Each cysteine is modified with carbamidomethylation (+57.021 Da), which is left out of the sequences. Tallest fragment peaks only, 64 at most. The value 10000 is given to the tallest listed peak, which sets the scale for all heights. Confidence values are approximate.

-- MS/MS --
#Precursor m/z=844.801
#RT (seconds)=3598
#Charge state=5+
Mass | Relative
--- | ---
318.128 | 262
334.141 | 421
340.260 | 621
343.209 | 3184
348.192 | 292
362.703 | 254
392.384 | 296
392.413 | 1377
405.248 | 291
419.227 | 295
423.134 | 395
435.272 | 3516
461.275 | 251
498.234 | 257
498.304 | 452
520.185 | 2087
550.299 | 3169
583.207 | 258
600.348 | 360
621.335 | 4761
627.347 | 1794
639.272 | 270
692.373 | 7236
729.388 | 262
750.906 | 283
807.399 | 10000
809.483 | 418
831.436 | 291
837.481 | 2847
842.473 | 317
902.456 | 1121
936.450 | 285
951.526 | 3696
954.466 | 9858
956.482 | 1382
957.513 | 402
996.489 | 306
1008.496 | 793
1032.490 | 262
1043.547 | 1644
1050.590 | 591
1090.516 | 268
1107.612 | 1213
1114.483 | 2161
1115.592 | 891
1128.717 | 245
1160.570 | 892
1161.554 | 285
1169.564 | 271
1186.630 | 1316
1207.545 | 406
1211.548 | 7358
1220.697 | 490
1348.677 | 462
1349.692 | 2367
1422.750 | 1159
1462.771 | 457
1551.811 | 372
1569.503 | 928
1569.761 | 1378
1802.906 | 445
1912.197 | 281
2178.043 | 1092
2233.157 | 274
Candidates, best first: {"LIRDEPINVGLSDEHNPDYGKVTTESEPCFDAADFIR": "99%"}
Modifications: only the fixed ones
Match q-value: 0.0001
Protein match: Glycine amidinotransferase (A0A3Q0KNU0)
Taxon: Schistosoma mansoni
Residues whose order the peaks leave open: L1-D4, S12-D13, H15-N16, P17-Y19, G20-E27, P28-C29, F35-R37
Annotated peaks: 435.272 = y3 | 550.299 = y4 | 621.335 = y5 | 692.373 = y6 | 807.399 = y7 | 954.466 = y8 | 1211.548 = y10 | 498.304 = b4 | 627.347 = b5 | 362.703 = b6 2+ | 837.481 = b7 | 951.526 = b8 | 1050.590 = b9 | 1107.612 = b10 | 1220.697 = b11 | 1422.750 = b13 | 1551.811 = b14 | 1802.906 = b16 | 2178.043 = b19 | 936.450 = y8-H2O | 809.483 = a7 | 318.128 = internal TES | 334.141 = internal FDA | 423.134 = internal CFD | 498.234 = internal RDEP | 520.185 = internal PCFD

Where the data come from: Material from Schistosoma mansoni was analysed. Conditions of this sample: material: esophageal fragment; time: adult, 45 days after mouse infection. Enzymatic digestion was performed using trypsin.